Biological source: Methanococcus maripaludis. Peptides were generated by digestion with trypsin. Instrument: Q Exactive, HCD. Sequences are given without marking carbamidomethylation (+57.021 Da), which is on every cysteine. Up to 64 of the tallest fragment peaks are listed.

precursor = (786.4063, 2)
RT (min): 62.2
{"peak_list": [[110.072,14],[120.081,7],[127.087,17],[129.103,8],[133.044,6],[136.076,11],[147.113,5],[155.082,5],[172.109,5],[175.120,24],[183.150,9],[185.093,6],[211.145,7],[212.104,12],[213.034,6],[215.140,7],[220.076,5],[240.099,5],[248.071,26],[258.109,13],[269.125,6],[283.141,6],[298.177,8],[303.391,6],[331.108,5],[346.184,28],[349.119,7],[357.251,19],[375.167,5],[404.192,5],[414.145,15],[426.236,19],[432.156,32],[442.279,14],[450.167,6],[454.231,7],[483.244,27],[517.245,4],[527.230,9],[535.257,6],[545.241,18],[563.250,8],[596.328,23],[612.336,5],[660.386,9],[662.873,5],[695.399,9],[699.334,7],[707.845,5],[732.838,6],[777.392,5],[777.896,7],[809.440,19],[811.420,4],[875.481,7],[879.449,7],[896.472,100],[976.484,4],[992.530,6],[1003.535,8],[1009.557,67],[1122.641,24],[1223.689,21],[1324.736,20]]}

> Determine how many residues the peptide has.
It has 14 residues.

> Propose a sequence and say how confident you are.
1) SCTTLISNVLHGNR | firm, 99%

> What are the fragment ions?
110.07 [Imm-H]; 133.04 [Imm-C(cam)]; 175.12 [y1]; 215.14 [int TL]; 220.08 [a2]; 248.07 [b2]; 331.11 [b3-H2O]; 346.18 [y3]; 349.12 [b3]; 432.16 [b4-H2O]; 450.17 [b4]; 483.24 [y4]; 535.26 [a5]; 545.24 [b5-H2O]; 563.25 [b5]; 596.33 [y5]; 662.87 [y12++]; 695.40 [y6]; 777.39 [precursor-H2O++]; 777.90 [precursor-NH3++]; 809.44 [y7]; 879.45 [y8-NH3]; 896.47 [y8]; 976.48 [b9]; 992.53 [y9-NH3]; 1009.56 [y9]; 1122.64 [y10]; 1223.69 [y11]; 1324.74 [y12]